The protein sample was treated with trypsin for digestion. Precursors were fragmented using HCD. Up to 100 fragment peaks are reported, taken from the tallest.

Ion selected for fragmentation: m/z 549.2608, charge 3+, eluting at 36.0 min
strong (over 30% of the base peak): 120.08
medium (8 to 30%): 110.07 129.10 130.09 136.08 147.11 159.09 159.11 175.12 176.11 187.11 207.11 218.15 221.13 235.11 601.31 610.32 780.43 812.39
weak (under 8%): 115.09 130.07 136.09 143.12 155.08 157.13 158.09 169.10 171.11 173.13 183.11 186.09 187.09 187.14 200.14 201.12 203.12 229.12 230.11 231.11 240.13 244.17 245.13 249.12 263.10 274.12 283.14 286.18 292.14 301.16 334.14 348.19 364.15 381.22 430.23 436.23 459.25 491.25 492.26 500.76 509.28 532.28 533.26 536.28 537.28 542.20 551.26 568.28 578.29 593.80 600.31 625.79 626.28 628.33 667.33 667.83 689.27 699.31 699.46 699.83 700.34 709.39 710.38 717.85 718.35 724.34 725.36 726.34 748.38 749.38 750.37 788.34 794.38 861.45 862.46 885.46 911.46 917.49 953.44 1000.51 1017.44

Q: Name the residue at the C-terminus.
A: Lysine (K).

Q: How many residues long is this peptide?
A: 15 residues in total.

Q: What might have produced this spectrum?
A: FTFDAM[Oxidation]HAVTGAYAK
Conf.: firm
Other candidates: none

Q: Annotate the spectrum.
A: 147.11 = y1; 218.15 = y2; 381.22 = y3; 509.28 = y5; 610.32 = y6; 709.39 = y7; 780.43 = y8; 917.49 = y9; 459.25 = y9 2+; 568.28 = y11 2+; 625.79 = y12 2+; 249.12 = b2; 129.10 = y1-H2O; 130.09 = y1-NH3; 200.14 = y2-H2O; 201.12 = y2-NH3; 593.80 = y12-CH4SO 2+; 231.11 = b2-H2O; 221.13 = a2; 143.12 = int. AV-CO; 171.11 = int. AV; 207.11 = int. AY-CO; 230.11 = int. TGA; 235.11 = int. AY; 263.10 = int. FD; 334.14 = int. FDA; 364.15 = int. TFD; 110.07 = immonium H; 120.08 = immonium F; 136.08 = immonium Y

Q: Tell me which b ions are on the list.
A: b2.

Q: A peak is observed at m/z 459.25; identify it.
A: m/z 459.25 is labelled y9 2+, which refers to the last 9 residues (HAVTGAYAK), charge 2+.